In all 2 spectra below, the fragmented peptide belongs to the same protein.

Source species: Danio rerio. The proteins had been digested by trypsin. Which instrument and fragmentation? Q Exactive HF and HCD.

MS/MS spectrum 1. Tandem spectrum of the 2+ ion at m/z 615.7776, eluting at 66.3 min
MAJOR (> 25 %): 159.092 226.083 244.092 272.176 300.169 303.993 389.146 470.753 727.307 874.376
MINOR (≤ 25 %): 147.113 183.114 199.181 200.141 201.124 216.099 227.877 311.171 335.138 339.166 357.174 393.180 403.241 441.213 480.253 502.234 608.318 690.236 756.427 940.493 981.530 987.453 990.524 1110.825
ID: ENLFGNYMDK
Estimated probability: 0.99
Peak identities: 147.11 [y1], 216.10 [a2], 226.08 [b2-H2O], 244.09 [b2], 339.17 [b3-H2O], 357.17 [b3], 393.18 [y3], 727.31 [y6], 874.38 [y7], 987.45 [y8]

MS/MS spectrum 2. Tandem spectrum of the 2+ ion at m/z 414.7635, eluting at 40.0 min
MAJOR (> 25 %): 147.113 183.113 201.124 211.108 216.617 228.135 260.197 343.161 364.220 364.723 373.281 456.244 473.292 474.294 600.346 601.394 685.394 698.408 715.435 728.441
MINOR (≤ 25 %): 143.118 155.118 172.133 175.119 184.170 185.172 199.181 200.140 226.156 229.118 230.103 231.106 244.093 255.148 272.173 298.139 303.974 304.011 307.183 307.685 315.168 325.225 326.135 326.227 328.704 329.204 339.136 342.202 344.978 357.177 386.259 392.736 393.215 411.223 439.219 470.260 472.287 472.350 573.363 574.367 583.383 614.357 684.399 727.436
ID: LNEVIIK
Estimated probability: 0.99
Peak identities: 147.11 [y1], 200.14 [a2], 211.11 [b2-NH3], 228.14 [b2], 260.20 [y2], 342.20 [int(EVI)], 343.16 [int(NEV)], 357.18 [b3], 373.28 [y3], 439.22 [b4-NH3], 456.24 [b4], 472.35 [y4], 583.38 [y5-H2O], 601.39 [y5], 698.41 [y6-NH3], 715.44 [y6]

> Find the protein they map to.
Solute carrier family 12 member 5 isoform X1 (slc12a5a, A0AC58JWE2).

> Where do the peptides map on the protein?
ENLFGNYMDK (379-388), LNEVIIK (1085-1091).

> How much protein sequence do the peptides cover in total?
Residues covered: 17; residues in the protein: 1145; coverage: 1%.